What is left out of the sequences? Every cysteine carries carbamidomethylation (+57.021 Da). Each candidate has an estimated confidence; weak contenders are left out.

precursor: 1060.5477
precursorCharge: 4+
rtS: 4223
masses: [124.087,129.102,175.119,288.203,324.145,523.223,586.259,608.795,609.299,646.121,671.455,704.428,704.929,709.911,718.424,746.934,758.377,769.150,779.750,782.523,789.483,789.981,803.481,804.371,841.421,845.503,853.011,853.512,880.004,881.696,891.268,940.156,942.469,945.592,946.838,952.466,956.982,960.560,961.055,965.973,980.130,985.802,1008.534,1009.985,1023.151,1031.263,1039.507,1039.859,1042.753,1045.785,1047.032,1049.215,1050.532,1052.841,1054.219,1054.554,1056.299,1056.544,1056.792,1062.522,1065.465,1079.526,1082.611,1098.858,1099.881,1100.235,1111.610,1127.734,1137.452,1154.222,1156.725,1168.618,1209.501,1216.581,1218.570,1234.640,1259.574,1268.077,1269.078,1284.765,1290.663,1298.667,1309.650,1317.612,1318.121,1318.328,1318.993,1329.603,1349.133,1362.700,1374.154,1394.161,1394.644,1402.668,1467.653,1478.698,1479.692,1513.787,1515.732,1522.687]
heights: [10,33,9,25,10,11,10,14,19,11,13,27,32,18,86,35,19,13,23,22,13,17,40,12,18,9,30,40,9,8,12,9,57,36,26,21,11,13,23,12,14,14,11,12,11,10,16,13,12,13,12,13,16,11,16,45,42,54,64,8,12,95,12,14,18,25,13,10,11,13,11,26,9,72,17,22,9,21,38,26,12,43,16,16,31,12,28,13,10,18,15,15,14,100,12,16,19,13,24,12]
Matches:
#1 RGILTLKYPIEHGIITNWDDMEKIWHHTFYNELR (confidence 90%)
Precursor mass error: +2.2 ppm; Neutral mass: 4238.162 Da
Matched peaks:
m/z 175.12: y1
m/z 288.20: y2
m/z 608.80: y9(2+)
m/z 609.30: y9(2+)+i
m/z 758.38: y11(2+)
m/z 782.52: b7
m/z 841.42: y6
m/z 853.01: b15(2+)
m/z 853.51: b15(2+)+i
m/z 942.47: y7
m/z 945.59: b8
m/z 952.47: y14(2+)
m/z 960.56: b17(2+)
m/z 961.06: b17(2+)+i
m/z 985.80: y23(3+)
m/z 1008.53: b25(3+)
m/z 1009.99: y15(2+)
m/z 1054.22: b26(3+)
m/z 1054.55: b26(3+)+i
m/z 1056.30: p-17(4+)
m/z 1056.54: p-17(4+)+i
m/z 1056.79: p-17(4+)+2i
m/z 1079.53: y8
m/z 1098.86: y26(3+)
m/z 1168.62: b20(2+)
m/z 1216.58: y9
m/z 1259.57: y19-17(2+)
m/z 1268.08: y19(2+)
m/z 1284.77: b11
m/z 1298.67: b22(2+)
m/z 1362.70: b23(2+)
m/z 1402.67: y10
m/z 1515.73: y11

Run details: Organism(s): Homo sapiens. Recorded for this sample: clinical group: histologically normal; time: adult; material: natural killer cells; extract: basic reversed-phase peptide fractionation; method: basic reversed-phase fractionation, LTQ Orbitrap Elite; fraction: 03. Protease for the digest: trypsin. The data were collected using HCD fragmentation.